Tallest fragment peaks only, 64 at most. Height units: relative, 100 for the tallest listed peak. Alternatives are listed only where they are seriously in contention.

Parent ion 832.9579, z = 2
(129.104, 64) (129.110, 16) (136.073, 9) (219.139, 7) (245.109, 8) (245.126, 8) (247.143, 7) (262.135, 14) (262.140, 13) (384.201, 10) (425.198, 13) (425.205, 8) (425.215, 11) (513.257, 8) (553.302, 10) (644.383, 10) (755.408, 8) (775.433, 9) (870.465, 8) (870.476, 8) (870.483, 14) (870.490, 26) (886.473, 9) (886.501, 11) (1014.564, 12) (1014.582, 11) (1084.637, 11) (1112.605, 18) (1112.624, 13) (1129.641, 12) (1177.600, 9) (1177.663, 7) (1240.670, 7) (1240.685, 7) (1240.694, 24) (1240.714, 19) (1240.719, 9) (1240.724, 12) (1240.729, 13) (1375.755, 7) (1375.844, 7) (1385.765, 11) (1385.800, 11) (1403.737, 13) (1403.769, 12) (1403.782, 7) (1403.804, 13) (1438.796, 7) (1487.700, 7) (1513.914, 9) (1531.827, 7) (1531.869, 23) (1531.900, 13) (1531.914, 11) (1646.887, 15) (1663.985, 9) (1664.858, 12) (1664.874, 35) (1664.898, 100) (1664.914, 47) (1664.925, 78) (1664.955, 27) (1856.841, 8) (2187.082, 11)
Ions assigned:
- 262.14: y2
- 425.21: y3
- 553.30: y4
- 1438.80: y11
- 870.48: b7
- 1112.61: b9
- 1240.71: b10
- 1403.77: b11
- 1531.87: b12
- 245.11: y2-NH3
- 1385.77: b11-H2O
- 1664.91: prec
- 136.07: Y immonium
Best match: (ac)-ALPFRKDLEKYKD
Probability: 0.99
PTMs: acetylation on the N-terminus | Calculated mass: 1663.8934 Da | Mass error: +4.7 ppm | Intensity explained: 20% | Bonds covered: 6 of 12 | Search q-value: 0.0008 | Measured neutral mass: 1663.901 Da | Residues the ladder does not order: A1-L2, P3-D7, L8-E9

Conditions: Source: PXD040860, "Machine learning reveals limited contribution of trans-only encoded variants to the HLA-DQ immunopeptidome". The origin of the sample is Homo sapiens. Conditions of this sample: run type: fraction series; strain: IHW09100; material: HLA-homozygous B lymphoblastoid cells; medium: RPMI with 15% fetal bovine serum and sodium pyruvate; extract: HLA-DQ-bound peptides (SPVL3 antibody affinity eluate); fraction: RP-HPLC fraction 21. The samples were not digested with a protease. MS used: TripleTOF 5600.